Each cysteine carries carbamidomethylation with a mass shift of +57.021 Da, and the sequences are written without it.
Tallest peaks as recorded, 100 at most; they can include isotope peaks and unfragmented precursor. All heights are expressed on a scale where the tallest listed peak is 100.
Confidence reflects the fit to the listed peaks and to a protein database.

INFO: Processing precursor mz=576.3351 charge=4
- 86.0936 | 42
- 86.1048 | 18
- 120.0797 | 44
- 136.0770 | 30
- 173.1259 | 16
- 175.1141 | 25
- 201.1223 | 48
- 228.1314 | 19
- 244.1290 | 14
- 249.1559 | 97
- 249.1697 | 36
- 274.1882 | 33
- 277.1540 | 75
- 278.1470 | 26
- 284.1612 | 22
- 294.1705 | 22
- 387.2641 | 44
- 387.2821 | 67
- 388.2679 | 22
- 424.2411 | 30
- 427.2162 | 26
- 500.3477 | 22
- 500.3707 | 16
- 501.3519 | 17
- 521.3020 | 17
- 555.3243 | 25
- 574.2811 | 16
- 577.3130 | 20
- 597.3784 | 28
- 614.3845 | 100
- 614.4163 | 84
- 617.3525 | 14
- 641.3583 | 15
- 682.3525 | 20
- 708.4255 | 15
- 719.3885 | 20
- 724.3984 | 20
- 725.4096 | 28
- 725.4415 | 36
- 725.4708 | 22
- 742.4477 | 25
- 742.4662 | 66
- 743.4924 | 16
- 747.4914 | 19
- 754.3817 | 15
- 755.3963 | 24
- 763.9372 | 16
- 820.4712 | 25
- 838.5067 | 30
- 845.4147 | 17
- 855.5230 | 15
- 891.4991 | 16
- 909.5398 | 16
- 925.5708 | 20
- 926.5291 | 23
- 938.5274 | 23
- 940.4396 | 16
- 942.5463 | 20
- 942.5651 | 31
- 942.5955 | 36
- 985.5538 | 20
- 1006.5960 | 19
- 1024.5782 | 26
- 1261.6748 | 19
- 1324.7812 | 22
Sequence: YIFPTLDKPSVVSLQNLIVR
Probability: 0.99
Chemical formula: C108H176N26O29
Calculated mass: 2301.3097 Da
Error: +0.7 ppm
Bonds covered: 10 of 19
Protein match: Rho guanine nucleotide exchange factor 2 (ARHGEF2, Q92974)
Location: 510-529
Precursor neutral mass: 2301.311 Da
Order taken from the database: Y1-I2, F3-K8, S10-V11, Q15-N16, V19-R20
Assigned peaks: immonium L/I 86.0936, immonium F 120.0797, immonium Y 136.0770, SL-CO internal 173.1259, SL internal 201.1223, NL internal 228.1314, DK internal 244.1290, a2 249.1559, y2 274.1882, b2 277.1540, PSV internal 284.1612, y3 387.2641, y3 iso1 388.2679, PTLD internal 427.2162, y4 500.3477, y5-NH3 597.3784, y11²⁺ 614.3845, b13²⁺ 724.3984, y6-NH3 725.4415, y6 742.4662, y7-NH3 838.5067, y7 855.5230, y8 942.5651, b11 1261.6748, y12 1324.7812

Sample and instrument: The sample was prepared from Homo sapiens. Experimental condition: material: induced pluripotent stem cells; strain: 32R1-P32. The protease here was trypsin. Measurements were performed with TripleTOF 5600 as the instrument.